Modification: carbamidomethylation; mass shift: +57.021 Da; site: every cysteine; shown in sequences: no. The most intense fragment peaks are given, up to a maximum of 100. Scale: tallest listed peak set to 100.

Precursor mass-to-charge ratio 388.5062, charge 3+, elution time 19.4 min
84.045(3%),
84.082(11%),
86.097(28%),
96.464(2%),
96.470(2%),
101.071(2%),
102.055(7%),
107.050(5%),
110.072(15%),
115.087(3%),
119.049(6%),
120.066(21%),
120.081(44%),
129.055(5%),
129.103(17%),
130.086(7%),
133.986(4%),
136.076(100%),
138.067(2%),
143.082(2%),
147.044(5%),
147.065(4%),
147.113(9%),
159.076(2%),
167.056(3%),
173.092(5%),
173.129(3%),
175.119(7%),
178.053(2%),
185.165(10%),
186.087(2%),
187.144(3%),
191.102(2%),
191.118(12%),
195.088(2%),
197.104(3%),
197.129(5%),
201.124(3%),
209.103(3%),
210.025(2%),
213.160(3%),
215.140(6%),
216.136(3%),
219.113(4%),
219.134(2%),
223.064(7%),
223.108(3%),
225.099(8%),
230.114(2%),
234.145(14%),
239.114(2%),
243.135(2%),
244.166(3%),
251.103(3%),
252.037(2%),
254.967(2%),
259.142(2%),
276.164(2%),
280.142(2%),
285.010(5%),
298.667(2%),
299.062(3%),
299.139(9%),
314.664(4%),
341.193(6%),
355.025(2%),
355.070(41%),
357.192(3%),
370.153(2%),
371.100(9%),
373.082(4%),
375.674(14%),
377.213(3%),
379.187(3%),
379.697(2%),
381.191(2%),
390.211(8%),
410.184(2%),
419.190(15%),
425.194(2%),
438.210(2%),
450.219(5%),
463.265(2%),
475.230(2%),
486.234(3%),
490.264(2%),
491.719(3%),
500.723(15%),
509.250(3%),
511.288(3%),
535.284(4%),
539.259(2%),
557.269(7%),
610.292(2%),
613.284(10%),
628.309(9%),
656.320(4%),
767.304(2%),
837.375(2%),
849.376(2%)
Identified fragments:
- imm E-H2O, 84.045
- imm K-NH3, 84.082
- imm E, 102.055
- imm H, 110.072
- y1-H2O+, 129.103
- y1-NH3+, 130.086
- imm Y, 136.076
- y1+, 147.113
- y3-H2O++, 173.092
- y2-H2O+, 216.136
- y2+, 234.145
- a2+, 299.139
- y6++, 375.674
- y7-H2O++, 410.184
- y7++, 419.190
- y4+, 450.219
- y8-H2O++, 491.719
- y8++, 500.723
- y5+, 613.284
- y7+, 837.375
Match: YYSHYSESK
Chance of being right: 99%
Modified residues: none
Chemical formula: C53H70N12O18
Monoisotopic mass: 1162.4931 Da
Precursor error: +3.1 ppm
Share of listed intensity explained: 40%
Protein match: Hsd-2 (WBGene00099693, A0A2A6B7P8)
Position in protein: 144-152
Order not shown by the fragments: S6-E7

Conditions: Organisms in this study: Caenorhabditis briggsae and Pristionchus pacificus. Conditions of this sample: material: whole animals (gravid adults); genotype: wild type; treatment: IgG control (rabbit IgG); time: adult; extract: immunoprecipitation. Enzyme used for proteolysis: trypsin. Note that the data were acquired on Q Exactive Plus with HCD fragmentation.